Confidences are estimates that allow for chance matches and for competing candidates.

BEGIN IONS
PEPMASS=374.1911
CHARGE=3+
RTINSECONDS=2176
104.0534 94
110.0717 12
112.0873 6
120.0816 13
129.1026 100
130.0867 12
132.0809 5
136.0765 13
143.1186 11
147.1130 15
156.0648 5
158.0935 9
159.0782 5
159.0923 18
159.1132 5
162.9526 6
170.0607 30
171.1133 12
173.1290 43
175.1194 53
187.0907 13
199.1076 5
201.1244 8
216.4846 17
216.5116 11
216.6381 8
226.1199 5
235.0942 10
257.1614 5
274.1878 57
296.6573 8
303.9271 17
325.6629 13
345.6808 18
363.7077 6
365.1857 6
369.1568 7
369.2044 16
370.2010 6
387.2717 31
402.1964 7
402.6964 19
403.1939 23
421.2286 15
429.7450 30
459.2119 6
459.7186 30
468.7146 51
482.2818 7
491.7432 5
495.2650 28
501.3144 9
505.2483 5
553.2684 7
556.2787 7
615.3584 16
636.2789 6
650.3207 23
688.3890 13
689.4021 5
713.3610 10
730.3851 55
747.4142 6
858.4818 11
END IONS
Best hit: MMKDNNLVR
Assignment confidence: 99%
Lower-ranked matches: -
PTMs: none; Mass error: -1.3 ppm; Precursor neutral mass: 1119.551 Da; Stretches of unproven order: none
Peak assignments: 104.0534 is imm. M, 112.0873 is imm. R-NH3, 158.0935 is y1-NH3, 175.1194 is y1, 187.0907 is b3-H2O 2+, 235.0942 is a2, 257.1614 is y2-NH3, 274.1878 is y2, 387.2717 is y3, 421.2286 is y7-NH3 2+, 429.7450 is y7 2+, 495.2650 is y8 2+, 501.3144 is y4, 615.3584 is y5, 713.3610 is y6-NH3, 730.3851 is y6, 858.4818 is y7

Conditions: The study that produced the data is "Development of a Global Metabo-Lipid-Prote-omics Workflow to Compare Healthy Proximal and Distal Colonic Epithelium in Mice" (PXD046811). This one is from Mus musculus. Experimental condition: genotype: wild type; health: healthy. Enzyme: trypsin. Spectra were recorded on Q Exactive HF-X using HCD fragmentation.